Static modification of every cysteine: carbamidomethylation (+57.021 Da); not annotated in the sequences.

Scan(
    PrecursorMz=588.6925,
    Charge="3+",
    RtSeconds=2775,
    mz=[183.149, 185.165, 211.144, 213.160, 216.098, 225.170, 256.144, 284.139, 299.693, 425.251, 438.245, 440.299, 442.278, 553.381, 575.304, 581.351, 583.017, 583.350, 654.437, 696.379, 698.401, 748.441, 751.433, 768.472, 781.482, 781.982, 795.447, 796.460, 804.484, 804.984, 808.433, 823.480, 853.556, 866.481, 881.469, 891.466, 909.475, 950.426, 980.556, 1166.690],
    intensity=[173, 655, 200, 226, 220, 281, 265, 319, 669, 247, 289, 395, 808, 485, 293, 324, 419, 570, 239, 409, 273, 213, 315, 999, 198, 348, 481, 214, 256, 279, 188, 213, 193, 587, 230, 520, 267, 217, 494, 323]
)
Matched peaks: 442.278 = y4+; 299.693 = y5++; 698.401 = y13++; 804.484 = y15++; 440.299 = b4+; 553.381 = b5+; 654.437 = b6+; 768.472 = b7+; 1166.690 = b11+; 425.251 = y4-NH3+; 581.351 = y5-NH3+; 696.379 = y6-NH3+; 795.447 = y7-NH3+; 866.481 = y8-NH3+; 583.017 = prec-NH3+++; 185.165 = internal LV-CO; 213.160 = internal LV; 216.098 = internal TN; 583.350 = prec-NH3+++ M+1; 804.984 = y15++ M+1
Call: RLVAITNIAVDRPGLR (99%)
Modified residues: none; Chemical formula: C77H138N26O21; Monoisotopic mass: 1763.0530 Da; Precursor error: +1.5 ppm; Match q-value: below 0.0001; Observed mass: 1763.056 Da; Order not shown by the fragments: L2-V3, I8-D11, P13-R16

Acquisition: Organism: Leishmania mexicana MHOM/GT/2001/U1103. Conditions of this sample: strain: MHOM/GT/2001/U1103 Cas9 T7; material: flagellar skeletons (axonemes) of promastigotes; genotype: parental (Cas9 T7); extract: detergent- and salt-insoluble flagellar skeleton fraction. The protein sample was treated with trypsin for digestion. Acquisition: HCD on Q Exactive.